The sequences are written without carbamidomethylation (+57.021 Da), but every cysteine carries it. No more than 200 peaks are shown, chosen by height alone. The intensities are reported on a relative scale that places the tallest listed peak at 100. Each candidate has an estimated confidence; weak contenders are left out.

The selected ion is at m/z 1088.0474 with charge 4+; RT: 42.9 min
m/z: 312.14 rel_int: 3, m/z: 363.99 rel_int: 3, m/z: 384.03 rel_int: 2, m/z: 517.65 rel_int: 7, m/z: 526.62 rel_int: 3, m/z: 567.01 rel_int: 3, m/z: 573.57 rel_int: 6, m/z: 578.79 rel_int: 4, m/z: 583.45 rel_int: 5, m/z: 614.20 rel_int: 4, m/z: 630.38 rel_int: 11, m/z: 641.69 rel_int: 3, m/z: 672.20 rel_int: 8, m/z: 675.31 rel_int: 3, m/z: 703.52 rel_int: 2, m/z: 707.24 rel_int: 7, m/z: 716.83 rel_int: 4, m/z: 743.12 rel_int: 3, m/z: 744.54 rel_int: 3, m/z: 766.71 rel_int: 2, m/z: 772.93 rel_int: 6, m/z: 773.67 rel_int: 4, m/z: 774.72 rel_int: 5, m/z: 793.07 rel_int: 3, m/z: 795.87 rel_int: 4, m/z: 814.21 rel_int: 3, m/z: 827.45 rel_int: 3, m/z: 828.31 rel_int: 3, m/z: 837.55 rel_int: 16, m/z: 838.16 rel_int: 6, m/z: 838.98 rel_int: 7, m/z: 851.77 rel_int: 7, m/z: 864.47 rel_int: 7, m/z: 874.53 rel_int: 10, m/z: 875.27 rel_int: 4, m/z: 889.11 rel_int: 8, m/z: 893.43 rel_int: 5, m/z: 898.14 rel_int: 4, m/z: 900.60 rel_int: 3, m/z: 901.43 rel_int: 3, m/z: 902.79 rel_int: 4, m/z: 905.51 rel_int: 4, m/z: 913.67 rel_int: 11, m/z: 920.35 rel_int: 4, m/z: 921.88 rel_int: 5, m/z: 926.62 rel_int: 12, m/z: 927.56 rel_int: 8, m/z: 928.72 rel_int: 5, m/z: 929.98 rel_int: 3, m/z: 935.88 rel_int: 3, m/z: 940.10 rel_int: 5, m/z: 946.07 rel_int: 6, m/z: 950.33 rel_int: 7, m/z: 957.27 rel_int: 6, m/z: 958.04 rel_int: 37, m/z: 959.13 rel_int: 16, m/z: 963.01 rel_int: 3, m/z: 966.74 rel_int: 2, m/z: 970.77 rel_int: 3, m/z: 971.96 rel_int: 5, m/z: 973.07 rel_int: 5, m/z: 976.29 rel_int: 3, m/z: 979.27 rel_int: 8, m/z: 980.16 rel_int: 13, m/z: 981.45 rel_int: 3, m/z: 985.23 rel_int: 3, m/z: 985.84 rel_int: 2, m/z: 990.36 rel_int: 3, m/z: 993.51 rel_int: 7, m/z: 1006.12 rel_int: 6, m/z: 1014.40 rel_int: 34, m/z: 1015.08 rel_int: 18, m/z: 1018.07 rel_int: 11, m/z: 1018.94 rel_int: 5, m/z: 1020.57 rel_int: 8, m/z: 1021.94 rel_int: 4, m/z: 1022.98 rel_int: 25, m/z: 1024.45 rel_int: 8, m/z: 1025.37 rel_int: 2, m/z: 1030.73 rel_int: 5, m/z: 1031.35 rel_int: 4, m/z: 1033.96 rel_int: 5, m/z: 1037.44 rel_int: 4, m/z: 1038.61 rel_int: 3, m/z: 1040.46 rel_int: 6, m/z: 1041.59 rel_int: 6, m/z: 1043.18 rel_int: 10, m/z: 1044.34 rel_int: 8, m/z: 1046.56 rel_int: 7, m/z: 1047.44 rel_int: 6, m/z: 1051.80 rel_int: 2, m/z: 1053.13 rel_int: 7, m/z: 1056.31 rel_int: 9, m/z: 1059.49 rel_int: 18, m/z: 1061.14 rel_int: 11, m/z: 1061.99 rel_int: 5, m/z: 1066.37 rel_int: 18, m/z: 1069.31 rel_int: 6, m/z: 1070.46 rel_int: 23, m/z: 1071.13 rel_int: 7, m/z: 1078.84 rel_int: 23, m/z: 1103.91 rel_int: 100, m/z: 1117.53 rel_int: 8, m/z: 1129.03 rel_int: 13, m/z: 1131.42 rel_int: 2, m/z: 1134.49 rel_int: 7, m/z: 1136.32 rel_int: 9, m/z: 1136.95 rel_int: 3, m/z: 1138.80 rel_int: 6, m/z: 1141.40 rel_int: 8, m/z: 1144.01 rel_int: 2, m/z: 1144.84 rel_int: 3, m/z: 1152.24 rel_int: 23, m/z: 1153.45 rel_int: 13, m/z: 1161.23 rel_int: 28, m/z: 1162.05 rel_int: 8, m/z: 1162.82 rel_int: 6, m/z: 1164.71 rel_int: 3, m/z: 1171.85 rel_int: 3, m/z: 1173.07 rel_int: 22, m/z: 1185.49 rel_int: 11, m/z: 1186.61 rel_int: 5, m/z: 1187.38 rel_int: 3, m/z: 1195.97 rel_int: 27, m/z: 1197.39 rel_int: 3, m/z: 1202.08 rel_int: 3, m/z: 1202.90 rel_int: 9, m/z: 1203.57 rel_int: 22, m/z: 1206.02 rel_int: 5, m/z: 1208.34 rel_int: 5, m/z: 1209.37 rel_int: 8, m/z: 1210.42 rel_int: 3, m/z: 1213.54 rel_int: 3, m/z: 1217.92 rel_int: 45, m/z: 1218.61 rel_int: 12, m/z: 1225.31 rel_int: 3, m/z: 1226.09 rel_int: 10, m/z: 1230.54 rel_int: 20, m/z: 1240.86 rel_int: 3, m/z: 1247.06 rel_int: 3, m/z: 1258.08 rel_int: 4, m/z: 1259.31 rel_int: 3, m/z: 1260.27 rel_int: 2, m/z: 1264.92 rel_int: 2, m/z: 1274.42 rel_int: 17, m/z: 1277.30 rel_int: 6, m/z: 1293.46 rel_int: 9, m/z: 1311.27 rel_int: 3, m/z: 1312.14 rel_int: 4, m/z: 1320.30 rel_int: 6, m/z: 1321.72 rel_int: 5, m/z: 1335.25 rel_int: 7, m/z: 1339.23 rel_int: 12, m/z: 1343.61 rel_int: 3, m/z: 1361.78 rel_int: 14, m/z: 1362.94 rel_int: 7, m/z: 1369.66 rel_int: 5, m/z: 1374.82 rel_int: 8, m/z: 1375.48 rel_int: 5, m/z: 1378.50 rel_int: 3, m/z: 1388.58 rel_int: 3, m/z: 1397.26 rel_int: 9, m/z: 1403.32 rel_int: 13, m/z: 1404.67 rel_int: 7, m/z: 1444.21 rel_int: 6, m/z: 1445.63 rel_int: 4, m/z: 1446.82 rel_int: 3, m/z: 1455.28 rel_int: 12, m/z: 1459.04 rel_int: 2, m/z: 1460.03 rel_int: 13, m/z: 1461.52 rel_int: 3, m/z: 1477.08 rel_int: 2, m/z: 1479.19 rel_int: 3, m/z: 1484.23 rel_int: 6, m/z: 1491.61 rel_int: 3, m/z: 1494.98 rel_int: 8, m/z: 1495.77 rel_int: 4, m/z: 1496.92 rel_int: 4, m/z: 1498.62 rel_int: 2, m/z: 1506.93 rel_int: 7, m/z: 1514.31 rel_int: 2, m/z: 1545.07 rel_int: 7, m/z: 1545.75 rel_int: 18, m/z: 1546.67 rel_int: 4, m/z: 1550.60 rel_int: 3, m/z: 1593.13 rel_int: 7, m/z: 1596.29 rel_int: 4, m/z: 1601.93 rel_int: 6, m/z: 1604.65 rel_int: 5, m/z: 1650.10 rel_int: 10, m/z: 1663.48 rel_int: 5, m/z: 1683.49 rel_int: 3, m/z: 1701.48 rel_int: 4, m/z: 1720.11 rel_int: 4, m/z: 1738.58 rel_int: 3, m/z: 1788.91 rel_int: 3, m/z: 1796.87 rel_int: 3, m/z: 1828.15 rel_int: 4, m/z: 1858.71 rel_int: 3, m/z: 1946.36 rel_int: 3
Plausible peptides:
1) KPDQINAHEILTALEQILFESTETSVEEASPAIEHAMQK as its M+1 isotope, probability 85%
2) none of these, probability 15%
Modifications: none
Molecular formula: C189H303N49O66S
Precursor neutral mass: 4348.160 Da (M+1 peak)
Peak identities: 1024.45: y9, 1022.98: y19(2+), 1161.23: y21(2+), 1217.92: y22(2+), 1274.42: y23(2+), 1494.98: y27(2+), 1545.75: y28(2+), 1218.61: y33(3+), 630.38: b11(2+), 837.55: b15(2+), 958.04: b17(2+), 1195.97: b21(2+), 874.53: b23(3+), 1361.78: b24(2+), 1056.31: b28(3+), 1141.40: b31(3+), 1202.90: b33(3+), 1014.40: b18(2+) or y19-H2O(2+), 1025.37: y9+i

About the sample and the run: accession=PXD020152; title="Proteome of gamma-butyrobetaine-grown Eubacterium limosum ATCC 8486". Sample origin: Eubacterium limosum. Proteome of Eubacterium limosum grown on gamma-butyrobetaine to identify enzymes for its demethylation. Four biological replicate cultures were analyzed; comparison to lactate-grown cells comes from earlier datasets. For digestion, trypsin was used. The instrument was Orbitrap Fusion. Fragment masses are of low resolution, good to about 0.5 m/z.